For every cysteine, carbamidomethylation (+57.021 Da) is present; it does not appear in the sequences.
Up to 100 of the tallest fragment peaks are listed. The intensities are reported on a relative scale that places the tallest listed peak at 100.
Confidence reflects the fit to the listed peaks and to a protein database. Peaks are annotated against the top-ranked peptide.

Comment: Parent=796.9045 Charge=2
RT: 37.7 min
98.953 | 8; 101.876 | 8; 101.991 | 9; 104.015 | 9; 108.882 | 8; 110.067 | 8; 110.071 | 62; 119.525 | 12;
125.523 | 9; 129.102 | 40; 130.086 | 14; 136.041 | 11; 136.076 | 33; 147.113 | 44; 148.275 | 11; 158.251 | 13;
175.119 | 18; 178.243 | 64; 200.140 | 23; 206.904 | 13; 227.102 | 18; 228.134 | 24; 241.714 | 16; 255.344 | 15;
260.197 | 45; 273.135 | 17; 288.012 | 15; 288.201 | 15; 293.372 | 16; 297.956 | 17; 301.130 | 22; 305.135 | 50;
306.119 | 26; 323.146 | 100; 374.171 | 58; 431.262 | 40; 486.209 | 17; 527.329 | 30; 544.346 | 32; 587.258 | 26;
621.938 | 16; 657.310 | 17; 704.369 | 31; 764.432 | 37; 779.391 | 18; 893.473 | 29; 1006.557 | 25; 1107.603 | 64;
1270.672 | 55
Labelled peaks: {"147.113": "y(1) +K", "260.197": "y(2) +L", "431.262": "y(4) +GN", "544.346": "y(5) +L", "764.432": "y(7) +GY", "893.473": "y(8) +E", "1006.557": "y(9) +L", "1107.603": "y(10) +T", "1270.672": "y(11) +Y", "704.369": "y(12)++ +H", "323.146": "b(3) +ANH", "486.209": "b(4) +Y", "587.258": "b(5) +T", "129.102": "y(1)-H2O", "130.086": "y(1)-NH3", "305.135": "b(3)-H2O", "306.119": "b(3)-NH3", "200.140": "internal NL-CO", "228.134": "internal NL", "273.135": "internal HY-CO", "301.130": "internal HY", "110.071": "immonium H", "136.076": "immonium Y"}
Call: ANHYTLEGYLGNLK
Confidence in the match: 0.99
Also possible: -
Chemical formula: C72H109N19O22
Calculated monoisotopic mass: 1591.7995 Da
Mass error: -3.1 ppm
Precursor neutral mass: 1591.794 Da
Order taken from the database: A1-N2, G8-Y9, G11-N12

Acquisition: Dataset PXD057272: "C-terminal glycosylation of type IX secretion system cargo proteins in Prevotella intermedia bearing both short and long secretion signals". The biological material was derived from Prevotella intermedia ATCC 25611 = DSM 20706. Conditions of this sample: strain: ATCC 25611; medium: brain-heart infusion and tryptic soy broth with hemin, vitamin K and cysteine; time: 24 h growth. The protease here was trypsin. The mass spectrometer used for acquisition was Orbitrap Fusion Lumos.